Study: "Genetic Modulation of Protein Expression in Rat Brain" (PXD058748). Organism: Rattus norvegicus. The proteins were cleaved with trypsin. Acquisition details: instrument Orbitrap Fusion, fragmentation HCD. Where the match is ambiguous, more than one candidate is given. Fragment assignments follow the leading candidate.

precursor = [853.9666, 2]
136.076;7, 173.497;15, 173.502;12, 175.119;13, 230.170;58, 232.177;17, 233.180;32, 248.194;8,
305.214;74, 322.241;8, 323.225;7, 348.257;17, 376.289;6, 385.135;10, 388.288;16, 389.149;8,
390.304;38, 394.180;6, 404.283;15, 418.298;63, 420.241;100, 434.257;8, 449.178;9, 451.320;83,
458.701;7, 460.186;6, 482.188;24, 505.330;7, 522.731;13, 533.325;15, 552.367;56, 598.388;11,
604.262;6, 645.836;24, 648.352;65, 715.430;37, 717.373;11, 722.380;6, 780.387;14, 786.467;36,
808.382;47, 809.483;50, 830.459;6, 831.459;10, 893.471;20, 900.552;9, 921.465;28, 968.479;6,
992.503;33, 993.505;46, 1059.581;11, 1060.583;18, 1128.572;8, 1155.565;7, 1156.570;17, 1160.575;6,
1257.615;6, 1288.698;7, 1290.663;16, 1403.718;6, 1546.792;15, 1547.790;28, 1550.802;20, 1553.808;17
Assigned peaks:
451.320: y1 +K(tmtpro)
552.367: y2 +T
715.430: y3 +Y
786.467: y4 +A
1059.581: y6 +C(cam)I
420.241: b1 +(tmtpro)-D
533.325: b2 +I
648.352: b3 +D
808.382: b4 +C(cam)
921.465: b5 +I
992.503: b6 +A
1155.565: b7 +Y
505.330: a2
780.387: a4
893.471: a5
389.149: int IDC(cam)
460.186: int DC(cam)IA
136.076: imm(Y)
305.214: cleaved tag
Top hit: (tmtpro)-DIDC(cam)IAYTK(tmtpro) (confidence 0.99)
Mods: a TMTpro tag on the N-terminus, carbamidomethylation on C4 and a TMTpro tag on K9
Calculated monoisotopic mass: 1705.9206 Da
Explained intensity: 47%
Bonds covered: 8 of 8
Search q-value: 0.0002
Protein match: tRNA N6-adenosine threonylcarbamoyltransferase (Osgep, Q9WVS2)
Protein positions: 70-78
Neutral mass: 1705.919 Da
Stretches of unproven order: none